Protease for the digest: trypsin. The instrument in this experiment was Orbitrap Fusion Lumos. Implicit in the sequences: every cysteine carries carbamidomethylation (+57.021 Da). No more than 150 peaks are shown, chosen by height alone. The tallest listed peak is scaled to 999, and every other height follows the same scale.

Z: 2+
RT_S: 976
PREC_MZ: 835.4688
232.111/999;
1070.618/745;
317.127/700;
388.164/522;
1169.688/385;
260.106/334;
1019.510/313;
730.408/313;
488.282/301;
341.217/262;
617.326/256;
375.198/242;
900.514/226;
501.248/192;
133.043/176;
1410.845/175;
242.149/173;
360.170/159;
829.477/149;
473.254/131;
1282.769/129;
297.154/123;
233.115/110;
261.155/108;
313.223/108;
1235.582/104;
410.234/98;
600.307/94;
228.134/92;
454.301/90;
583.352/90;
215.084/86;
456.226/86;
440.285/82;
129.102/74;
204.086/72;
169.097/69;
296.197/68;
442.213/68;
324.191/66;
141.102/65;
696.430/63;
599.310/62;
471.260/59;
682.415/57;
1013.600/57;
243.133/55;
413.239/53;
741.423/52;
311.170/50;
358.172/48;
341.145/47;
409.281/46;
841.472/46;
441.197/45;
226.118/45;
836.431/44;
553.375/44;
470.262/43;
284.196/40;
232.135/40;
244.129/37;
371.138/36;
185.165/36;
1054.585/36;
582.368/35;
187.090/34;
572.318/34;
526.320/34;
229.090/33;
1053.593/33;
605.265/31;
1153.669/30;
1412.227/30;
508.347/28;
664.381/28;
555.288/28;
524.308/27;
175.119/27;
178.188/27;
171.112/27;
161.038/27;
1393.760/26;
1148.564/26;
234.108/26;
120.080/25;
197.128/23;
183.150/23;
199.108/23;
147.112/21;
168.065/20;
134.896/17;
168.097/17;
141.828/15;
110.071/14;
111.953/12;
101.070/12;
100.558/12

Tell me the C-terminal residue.
Lysine, i.e. K.

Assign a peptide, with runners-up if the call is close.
{"CVGALVGLAVLELNNK": "99%"}

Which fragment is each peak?
y1-H2O = 129.102; a1 = 133.043; y1 = 147.112; internal-GL = 171.112; internal-LN = 228.134; a2 = 232.111; a2 M+1 = 233.115; internal-GAL = 242.149; internal-LE = 243.133; y2-NH3 = 244.129; b2 = 260.106; y2 = 261.155; internal-ALV = 284.196; b3 = 317.127; internal-VGAL = 341.217; y3-NH3 = 358.172; a4 = 360.170; y3 = 375.198; b4 = 388.164; internal-AVLE = 413.239; internal-LELN = 470.262; y4-NH3 = 471.260; a5 = 473.254; y4 = 488.282; b5 = 501.248; y5-H2O = 599.310; y5 = 617.326; y6 = 730.408; y7 = 829.477; y8 = 900.514; y9 = 1013.600; y10 = 1070.618; y11 = 1169.688; y12 = 1282.769

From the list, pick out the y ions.
y1, y2, y3, y4, y5, y6, y7, y8, y9, y10, y11 and y12.